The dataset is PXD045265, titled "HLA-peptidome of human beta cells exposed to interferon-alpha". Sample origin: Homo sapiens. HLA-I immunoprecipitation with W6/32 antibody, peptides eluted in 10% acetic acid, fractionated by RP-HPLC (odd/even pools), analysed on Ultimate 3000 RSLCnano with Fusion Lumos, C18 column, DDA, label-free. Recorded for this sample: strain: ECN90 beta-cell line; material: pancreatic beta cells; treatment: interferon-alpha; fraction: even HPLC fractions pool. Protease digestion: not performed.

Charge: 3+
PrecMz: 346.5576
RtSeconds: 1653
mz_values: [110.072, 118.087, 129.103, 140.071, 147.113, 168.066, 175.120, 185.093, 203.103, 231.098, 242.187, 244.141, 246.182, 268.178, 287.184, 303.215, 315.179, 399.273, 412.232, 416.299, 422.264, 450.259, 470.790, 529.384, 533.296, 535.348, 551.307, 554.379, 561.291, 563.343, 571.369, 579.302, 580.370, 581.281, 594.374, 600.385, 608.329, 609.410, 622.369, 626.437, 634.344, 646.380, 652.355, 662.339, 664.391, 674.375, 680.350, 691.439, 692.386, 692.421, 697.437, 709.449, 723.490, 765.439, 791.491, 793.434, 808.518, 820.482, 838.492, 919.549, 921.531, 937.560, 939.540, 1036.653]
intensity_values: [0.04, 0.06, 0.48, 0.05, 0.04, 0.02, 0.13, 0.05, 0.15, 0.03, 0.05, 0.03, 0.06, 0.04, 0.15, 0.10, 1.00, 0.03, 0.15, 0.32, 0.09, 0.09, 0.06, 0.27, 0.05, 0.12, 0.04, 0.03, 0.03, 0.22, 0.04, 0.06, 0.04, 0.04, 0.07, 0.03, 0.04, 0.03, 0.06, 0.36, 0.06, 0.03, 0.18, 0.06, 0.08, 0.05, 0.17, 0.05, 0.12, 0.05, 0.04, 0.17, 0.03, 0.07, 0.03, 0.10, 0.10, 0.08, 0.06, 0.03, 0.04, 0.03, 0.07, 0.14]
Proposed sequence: RSAPPLLKR
How sure: 99%
Not ruled out: none
PTMs: none
Molecular formula: C46H84N16O11
Monoisotopic mass: 1036.6505 Da
Matched intensity: 42%
Bonds covered: 7 of 8
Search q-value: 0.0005
From protein: Centrosomal protein of 162 kDa (CEP162, Q5TB80)
Residues: 492-500
Order not fixed by the main ion series: R1-S2
Annotation: 175.120 y1 | 242.187 internal-LK | 244.141 b2 | 287.184 a3 | 303.215 y2 | 315.179 b3 | 399.273 y3-NH3 | 412.232 b4 | 416.299 y3 | 529.384 y4 | 594.374 a6 | 609.410 y5-NH3 | 622.369 b6 | 626.437 y5 | 723.490 y6